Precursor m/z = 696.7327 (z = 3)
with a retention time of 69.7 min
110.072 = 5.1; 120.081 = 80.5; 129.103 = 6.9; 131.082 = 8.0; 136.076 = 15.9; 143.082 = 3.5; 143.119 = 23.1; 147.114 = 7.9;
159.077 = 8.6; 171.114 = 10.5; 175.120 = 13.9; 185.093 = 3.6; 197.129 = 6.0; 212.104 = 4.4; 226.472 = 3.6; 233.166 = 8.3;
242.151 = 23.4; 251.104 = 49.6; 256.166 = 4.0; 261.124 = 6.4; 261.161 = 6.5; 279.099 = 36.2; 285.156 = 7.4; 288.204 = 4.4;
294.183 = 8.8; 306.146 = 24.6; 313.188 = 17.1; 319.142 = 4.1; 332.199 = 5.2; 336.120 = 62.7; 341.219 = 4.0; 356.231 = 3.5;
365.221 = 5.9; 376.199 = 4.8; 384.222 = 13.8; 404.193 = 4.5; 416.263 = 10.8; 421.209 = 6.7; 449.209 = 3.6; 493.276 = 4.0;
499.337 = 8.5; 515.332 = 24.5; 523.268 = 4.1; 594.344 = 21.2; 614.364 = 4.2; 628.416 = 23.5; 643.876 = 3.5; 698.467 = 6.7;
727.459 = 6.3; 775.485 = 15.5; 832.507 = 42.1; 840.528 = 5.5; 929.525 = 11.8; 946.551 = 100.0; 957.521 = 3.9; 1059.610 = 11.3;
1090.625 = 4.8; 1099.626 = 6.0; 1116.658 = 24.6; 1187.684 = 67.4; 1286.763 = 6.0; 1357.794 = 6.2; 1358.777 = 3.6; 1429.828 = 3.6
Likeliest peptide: SAFLAAVAAVPSYLLDRPVK [more likely than not, 65%] or SAFLAAAVAVPSYLLDRPVK [less likely, 30%]
More than one sequence is compatible with the scan.
Precursor neutral mass: 2087.176 Da
Peak identities for the first candidate:
147.114: y1
499.337: y4
614.364: y5
727.459: y6
840.528: y7
1090.625: y9
1187.684: y10
594.344: y10^2
1286.763: y11
643.876: y11^2
1357.794: y12
159.077: b2
306.146: b3
129.103: y1-H2O
131.082: a2
242.151: int AAV
256.166: int LAA
313.188: int AAVA
332.199: int AFL
341.219: int VAAV
120.081: immonium F
136.076: immonium Y

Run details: Proteins were digested with trypsin. Note that fragmentation was by HCD.